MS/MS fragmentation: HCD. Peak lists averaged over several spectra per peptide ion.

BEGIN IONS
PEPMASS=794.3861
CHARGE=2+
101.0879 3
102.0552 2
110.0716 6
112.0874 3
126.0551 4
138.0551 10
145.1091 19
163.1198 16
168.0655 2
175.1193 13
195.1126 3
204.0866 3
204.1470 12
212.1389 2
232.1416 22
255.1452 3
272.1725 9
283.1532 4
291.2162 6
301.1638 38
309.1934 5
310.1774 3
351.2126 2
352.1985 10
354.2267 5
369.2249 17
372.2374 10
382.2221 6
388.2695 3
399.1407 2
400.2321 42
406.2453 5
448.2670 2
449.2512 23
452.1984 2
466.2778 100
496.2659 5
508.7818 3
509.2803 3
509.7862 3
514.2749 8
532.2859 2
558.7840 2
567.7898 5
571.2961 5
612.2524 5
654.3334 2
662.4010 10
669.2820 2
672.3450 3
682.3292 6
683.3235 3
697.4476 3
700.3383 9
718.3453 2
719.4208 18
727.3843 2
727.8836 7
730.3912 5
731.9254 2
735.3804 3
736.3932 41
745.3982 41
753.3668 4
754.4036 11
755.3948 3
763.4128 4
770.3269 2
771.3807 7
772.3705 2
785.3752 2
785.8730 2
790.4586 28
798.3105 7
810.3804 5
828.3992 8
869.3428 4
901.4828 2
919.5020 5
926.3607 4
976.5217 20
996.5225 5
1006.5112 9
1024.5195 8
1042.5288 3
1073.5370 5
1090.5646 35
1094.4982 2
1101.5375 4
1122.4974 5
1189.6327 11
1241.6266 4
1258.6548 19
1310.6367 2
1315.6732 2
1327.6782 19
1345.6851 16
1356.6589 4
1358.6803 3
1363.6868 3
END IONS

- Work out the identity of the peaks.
  - y4, 466.2778
- b3-H3PO4, 400.2321
- precursor-H3PO4^2+, 745.3982
- b2-H3PO4, 301.1638
- y11, 1090.5646
- y8, 790.4586
- y4-NH3, 449.2512
- b1, 232.1416
- y10, 976.5217
- y13-H3PO4, 1258.6548
- intact tag, 145.1091
- y7, 719.4208
- y3, 369.2249
- y1, 175.1193
- a1, 204.1470
- y12, 1189.6327
- y3-NH3, 352.1985
- y6, 662.4010
- y2, 272.1725
- b6-H3PO4, 700.3383
- b4-H3PO4, 514.2749
- b10-H3PO4, 1024.5195
- b8-H3PO4, 828.3992
- b6, 798.3105
- b7-H3PO4, 771.3807
- y9, 919.5020
- b4, 612.2524
- y11-NH3, 1073.5370
- b5-H3PO4, 571.2961
- b10, 1122.4974
- y2-NH3, 255.1452
- internal PP, 195.1126
- imm(R-NH3), 112.0874
- a10, 1094.4982
- b2, 399.1407
- precursor-NH3^2+, 785.8730
- y9-H2O, 901.4828
- y3-H2O, 351.2126
- b13-H3PO4, 1315.6732
- imm(E), 102.0552
- precursor-H2O^2+, 785.3752
- y4-H2O, 448.2670
- a6, 770.3269

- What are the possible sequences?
  [+144.1021]-SS[+79.9663]VNGEAGPVPPPR (secure)

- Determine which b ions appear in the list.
  b1, b2, b4, b6 and b10.

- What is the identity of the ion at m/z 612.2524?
  That's b4 at m/z 612.2524, in other words the first 4 residues (SSVN), charge 1+.

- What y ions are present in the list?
  y1, y2, y3, y4, y6, y7, y8, y9, y10, y11 and y12.